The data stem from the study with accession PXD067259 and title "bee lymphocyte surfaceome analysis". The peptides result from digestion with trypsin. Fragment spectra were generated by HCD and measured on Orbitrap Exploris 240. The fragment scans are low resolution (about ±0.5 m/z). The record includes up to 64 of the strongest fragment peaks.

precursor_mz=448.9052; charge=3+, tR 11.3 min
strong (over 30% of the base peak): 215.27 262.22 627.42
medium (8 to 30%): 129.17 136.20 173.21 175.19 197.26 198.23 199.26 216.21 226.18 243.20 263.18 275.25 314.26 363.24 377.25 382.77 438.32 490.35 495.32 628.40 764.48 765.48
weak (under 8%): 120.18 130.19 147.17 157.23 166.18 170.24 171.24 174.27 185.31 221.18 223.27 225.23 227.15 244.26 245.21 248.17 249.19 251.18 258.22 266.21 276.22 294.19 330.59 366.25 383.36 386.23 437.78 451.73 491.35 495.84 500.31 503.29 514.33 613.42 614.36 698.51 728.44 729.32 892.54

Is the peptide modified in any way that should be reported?
No, there is none to report.

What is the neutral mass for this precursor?
Multiplying (m/z − 1.00728) by 3 gives a neutral mass of 1343.694 Da.

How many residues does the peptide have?
11 residues in total.

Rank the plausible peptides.
EILPQHHLDSR (0.99)

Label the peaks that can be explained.
175.19 y1
262.22 y2
377.25 y3
490.35 y4
627.42 y5
314.26 y5++
764.48 y6
382.77 y6++
892.54 y7
495.32 y8++
243.20 b2
225.23 b2-H2O
226.18 b2-NH3
215.27 a2
491.35 y4 isotope
628.40 y5 isotope
765.48 y6 isotope